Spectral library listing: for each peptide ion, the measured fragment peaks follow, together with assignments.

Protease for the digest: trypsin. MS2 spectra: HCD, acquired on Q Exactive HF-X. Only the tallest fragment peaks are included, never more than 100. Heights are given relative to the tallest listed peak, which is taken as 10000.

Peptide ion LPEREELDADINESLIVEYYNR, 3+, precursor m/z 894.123
111.0458,424 113.0614,200 120.0824,621 129.1041,403 130.0880,238 131.0720,196 133.0876,2556 136.0772,300 [imm(Y)] 137.0614,296 147.1148,670
155.0722,511 175.0986,155 175.1202,165 [y1] 177.1144,779 185.1671,374 199.0986,484 201.1274,347 213.1624,400 229.1210,912 239.1521,165
243.1256,972 244.0958,227 246.1594,167 282.1845,396 287.1523,802 289.1636,165 [y2] 300.1961,215 300.9366,216 310.1798,2583 313.1185,256
320.1271,232 328.1905,453 331.1791,703 360.2320,148 375.2054,606 411.2300,168 419.2331,537 425.2072,393 426.2050,215 429.2418,177
452.2307,335 [y3] 457.2354,311 463.2586,205 526.2578,234 528.2411,205 538.2938,265 544.2693,264 584.7850,661 [b10^2] 611.8011,197 615.2955,592 [y4]
639.3402,236 657.3542,254 667.3361,285 676.3228,355 698.3500,202 [b12^2] 713.3032,151 725.8566,1003 740.8427,161 744.3378,977 [y5] 754.3813,207 [b6]
762.8718,300 [b13^2] 783.3721,357 788.3835,186 788.8710,159 797.3813,500 [b14-H2O^2] 804.3999,396 806.3900,315 [b14^2] 830.9064,374 839.9139,10000 843.4095,1560 [y6]
867.4653,153 [b7] 891.4298,869 936.5014,765 956.4960,1221 [y7] 982.4990,205 [b8] 1022.4731,958 1032.5391,230 1049.5835,212 1053.5338,150 [b9] 1055.4749,151
1069.5824,411 [y8] 1094.5591,172 1135.5581,373 1136.5919,396 1141.5352,309 1156.6141,462 [y9] 1168.5632,748 [b10] 1202.6560,280 1222.5945,900 1251.6470,536
1254.6281,183 1281.6466,368 [b11] 1285.6664,175 [y10] 1294.6497,159 1303.6997,285 1351.6364,380 1369.6450,966 1374.7383,255 1399.7017,217 [y11] 1532.7246,183
How sure: 99%

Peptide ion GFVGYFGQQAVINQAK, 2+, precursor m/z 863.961
101.0727,513 [imm(Q)] 120.0824,4941 [imm(F)] 129.1040,725 [y1-H2O] 130.0881,726 [y1-NH3] 133.7369,387 136.0772,2544 [imm(Y)] 147.1147,1439 [y1] 174.1270,409 177.1042,3892 [a2] 193.1002,656 [internal GY-CO]
200.1062,386 [internal QA] 205.0997,7114 [b2] 218.1529,2463 [y2] 219.1522,796 [internal FV-CO] 221.0947,972 [internal GY] 222.1268,441 243.1122,908 [internal NQ] 247.1469,1091 [internal FV] 259.1472,1691 262.1205,1053
270.1108,547 275.1421,563 278.1175,662 283.1473,684 [internal YF-CO] 288.1231,549 295.1477,771 299.1743,385 [internal QAV] 300.9463,1143 304.1688,2224 [b3] 307.1488,533
311.1425,597 [internal YF] 314.1489,1141 [internal GQQ] 320.1641,1370 [internal VGY] 323.1427,3020 328.2032,803 [y3-H2O] 329.1853,856 [y3-NH3] 333.1578,693 [internal FGQ] 333.1973,1337 [a4] 346.2130,1772 [y3] 352.1705,403
356.1968,640 [internal INQ] 361.1911,4446 [b4] 368.1645,1248 [internal GYF] 377.1870,479 385.1915,395 397.1918,1300 417.0681,432 422.2118,2839 425.1836,1943 426.1965,587
427.2361,466 [internal QQAV] 439.2401,799 443.2302,1425 [y4-NH3] 451.2386,403 460.2566,8301 [y4] 461.2688,1249 463.2402,778 467.2344,693 [internal FVGY] 470.2111,894 479.2351,2004
484.2587,677 496.2630,4390 [a5] 524.2560,2253 [b5] 532.2573,594 544.2622,873 553.2442,428 556.3183,623 [y5-NH3] 569.2853,688 572.2558,1014 573.3434,7334 [y5]
597.3419,452 598.3138,611 602.3384,815 [y11^2] 626.3077,765 631.3267,613 643.3348,1080 [a6] 653.3167,660 [b6-H2O] 671.3292,773 [b6] 672.4166,3291 [y6] 681.3134,546
743.4501,5151 [y7] 761.9097,413 [y14^2] 774.4392,638 851.4161,668 854.4848,1389 [y8-NH3] 871.5117,3318 [y8] 887.5269,539 982.5462,829 [y9-NH3] 999.5730,1348 [y9] 1016.5657,739
1039.5605,1709 [y10-NH3] 1055.4989,483 [b10] 1056.5918,10000 [y10] 1154.5748,441 [b11] 1186.6331,831 [y11-NH3] 1203.6631,8042 [y11] 1210.5638,402 1327.7052,446 1366.7297,1299 [y12] 1423.7506,3105 [y13]
How sure: 99%